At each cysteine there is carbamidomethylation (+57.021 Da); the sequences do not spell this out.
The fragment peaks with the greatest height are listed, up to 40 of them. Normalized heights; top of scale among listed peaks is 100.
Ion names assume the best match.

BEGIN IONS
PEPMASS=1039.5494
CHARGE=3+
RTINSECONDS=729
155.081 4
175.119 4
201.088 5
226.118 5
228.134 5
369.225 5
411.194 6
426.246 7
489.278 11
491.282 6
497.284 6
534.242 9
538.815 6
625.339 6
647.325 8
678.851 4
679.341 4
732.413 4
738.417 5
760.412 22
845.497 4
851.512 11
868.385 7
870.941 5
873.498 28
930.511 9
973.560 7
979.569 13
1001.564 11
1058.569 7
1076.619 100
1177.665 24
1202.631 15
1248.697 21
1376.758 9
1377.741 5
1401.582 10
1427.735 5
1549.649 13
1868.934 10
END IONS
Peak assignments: 155.081: internal GP; 175.119: y1; 226.118: internal PGA; 369.225: y3; 426.246: y4; 497.284: y5; 534.242: b4; 538.815: y11(2+); 625.339: y6; 647.325: b5; 678.851: b14(2+); 732.413: a6; 738.417: y7; 760.412: b6; 845.497: a7; 851.512: y8; 870.941: b18(2+); 873.498: b7; 930.511: b8; 973.560: a9; 979.569: y10; 1001.564: b9; 1058.569: b10; 1076.619: y11; 1177.665: y12; 1202.631: b12; 1248.697: y13; 1376.758: y14; 1427.735: b15; 1868.934: b19
First choice: [-17.0265]-QRHELLLGAGSGPGAGQQQATPGALLQAGPPR
Certainty: very high
Modified residues: cyclisation to pyroglutamate on the N-terminus | Formula: C134H218N44O42 | Bonds covered: 22 of 31 | Observed mass: 3115.626 Da | Residues whose order the peaks leave open: Q1-E4, S11-G12, P13-G14, G16-Q18, G23-A24

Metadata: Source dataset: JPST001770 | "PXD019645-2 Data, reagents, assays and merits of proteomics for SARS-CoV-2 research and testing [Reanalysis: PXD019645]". Cell line proteomes, deep-scale with peptide fractionation; LC-MS/MS on an Orbitrap Fusion Lumos; reanalysed with MaxQuant. The protein sample was treated with trypsin for digestion. Analysis was carried out on Orbitrap Fusion Lumos.